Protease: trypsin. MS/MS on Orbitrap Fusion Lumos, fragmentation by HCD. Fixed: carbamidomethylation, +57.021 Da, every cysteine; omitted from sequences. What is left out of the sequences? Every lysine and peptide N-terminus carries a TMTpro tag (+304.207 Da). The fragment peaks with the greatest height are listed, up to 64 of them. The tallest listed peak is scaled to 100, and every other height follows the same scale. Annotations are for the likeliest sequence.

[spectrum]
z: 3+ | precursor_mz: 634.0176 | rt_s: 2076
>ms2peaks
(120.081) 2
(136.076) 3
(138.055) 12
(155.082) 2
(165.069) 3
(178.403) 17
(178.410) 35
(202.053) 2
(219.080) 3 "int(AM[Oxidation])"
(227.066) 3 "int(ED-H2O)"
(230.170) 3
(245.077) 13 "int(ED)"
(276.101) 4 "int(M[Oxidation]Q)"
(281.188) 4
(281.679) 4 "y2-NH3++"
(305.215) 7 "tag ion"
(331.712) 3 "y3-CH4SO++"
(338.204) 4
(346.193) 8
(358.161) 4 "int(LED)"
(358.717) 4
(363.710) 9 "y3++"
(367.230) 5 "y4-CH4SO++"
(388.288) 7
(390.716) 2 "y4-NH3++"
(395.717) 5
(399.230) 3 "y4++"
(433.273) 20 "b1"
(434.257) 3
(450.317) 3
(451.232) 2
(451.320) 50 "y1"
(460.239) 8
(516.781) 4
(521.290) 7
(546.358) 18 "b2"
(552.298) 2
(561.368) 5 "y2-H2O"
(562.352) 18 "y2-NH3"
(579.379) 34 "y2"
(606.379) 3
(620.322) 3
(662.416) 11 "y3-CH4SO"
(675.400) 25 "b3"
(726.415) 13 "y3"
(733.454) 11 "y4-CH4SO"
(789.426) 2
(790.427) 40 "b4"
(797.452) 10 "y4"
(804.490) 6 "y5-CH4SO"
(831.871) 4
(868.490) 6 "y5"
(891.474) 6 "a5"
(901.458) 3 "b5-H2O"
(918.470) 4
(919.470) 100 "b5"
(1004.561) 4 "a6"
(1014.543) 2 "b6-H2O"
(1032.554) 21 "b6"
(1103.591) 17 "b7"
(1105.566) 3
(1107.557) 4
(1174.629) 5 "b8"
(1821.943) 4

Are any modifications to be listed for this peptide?
Yes, report oxidation on M9.

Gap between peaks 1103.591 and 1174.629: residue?
Measured gap 71.038 versus residue mass 71.037: a match to alanine (A).

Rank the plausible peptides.
QLEDELAAM[Oxidation]QK
Match confidence: firm

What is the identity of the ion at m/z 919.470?
m/z 919.470 is due to b5, that is, the first 5 residues (QLEDE), charge 1+.

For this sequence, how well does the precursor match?
The error is +2.2 ppm, given a calculated m/z of 634.0162.